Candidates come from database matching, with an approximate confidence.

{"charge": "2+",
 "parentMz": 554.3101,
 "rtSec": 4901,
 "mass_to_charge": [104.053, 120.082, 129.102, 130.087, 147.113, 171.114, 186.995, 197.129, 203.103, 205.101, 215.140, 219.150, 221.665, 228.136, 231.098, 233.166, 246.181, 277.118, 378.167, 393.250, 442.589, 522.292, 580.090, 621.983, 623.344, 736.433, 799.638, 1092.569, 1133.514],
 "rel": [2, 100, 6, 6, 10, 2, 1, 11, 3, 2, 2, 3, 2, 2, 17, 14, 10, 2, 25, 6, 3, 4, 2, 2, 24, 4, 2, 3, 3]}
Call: (pyro)-QIFITEFVK, 99%
PTMs: cyclisation to pyroglutamate on the N-terminus
Matched intensity: 83%
Bonds covered: 5 of 8
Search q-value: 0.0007
From protein: beta-N-acetylhexosaminidase (FUT82_07365, A0A0B7GSA8)
Protein positions: 116-124
Order taken from the database: Q1-I4
Fragment ions:
- 120.082: imm F
- 129.102: y1-H2O
- 130.087: y1-NH3
- 147.113: y1
- 197.129: a2
- 203.103: int. TE-CO
- 215.140: int. IT
- 231.098: int. TE
- 246.181: y2
- 277.118: int. EF
- 378.167: int. TEF
- 393.250: y3
- 522.292: y4
- 623.344: y5

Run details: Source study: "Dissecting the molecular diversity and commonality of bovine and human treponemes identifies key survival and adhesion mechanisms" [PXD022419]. Conditions of this sample: material: cell pellet. Proteins were proteolysed with trypsin. For these measurements the instrument was Q Exactive.